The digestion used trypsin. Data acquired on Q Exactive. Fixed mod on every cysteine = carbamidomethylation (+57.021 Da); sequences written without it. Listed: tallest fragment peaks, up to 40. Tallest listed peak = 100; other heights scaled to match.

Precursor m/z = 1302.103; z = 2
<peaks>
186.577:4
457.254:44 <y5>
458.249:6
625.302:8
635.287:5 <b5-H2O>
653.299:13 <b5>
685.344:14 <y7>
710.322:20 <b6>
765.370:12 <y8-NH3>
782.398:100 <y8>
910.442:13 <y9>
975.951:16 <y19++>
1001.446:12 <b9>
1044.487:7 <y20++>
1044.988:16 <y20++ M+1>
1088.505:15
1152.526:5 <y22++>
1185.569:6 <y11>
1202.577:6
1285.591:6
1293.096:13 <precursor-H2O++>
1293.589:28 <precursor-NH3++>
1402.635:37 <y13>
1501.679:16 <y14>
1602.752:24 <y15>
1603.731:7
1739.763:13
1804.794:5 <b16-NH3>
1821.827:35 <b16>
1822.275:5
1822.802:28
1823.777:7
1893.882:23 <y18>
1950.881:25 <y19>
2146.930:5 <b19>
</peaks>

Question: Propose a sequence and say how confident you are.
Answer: WLESHGPGHTVGCFQQPPMPGGAR
ID confidence: 99%

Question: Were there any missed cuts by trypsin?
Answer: No, none.

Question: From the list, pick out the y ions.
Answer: y5, y7, y8, y9, y11, y13, y14, y15, y18, y19, y20 and y22.

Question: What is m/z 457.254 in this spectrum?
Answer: What appears at m/z 457.254 is y5, namely the last 5 residues (PGGAR), charge 1+.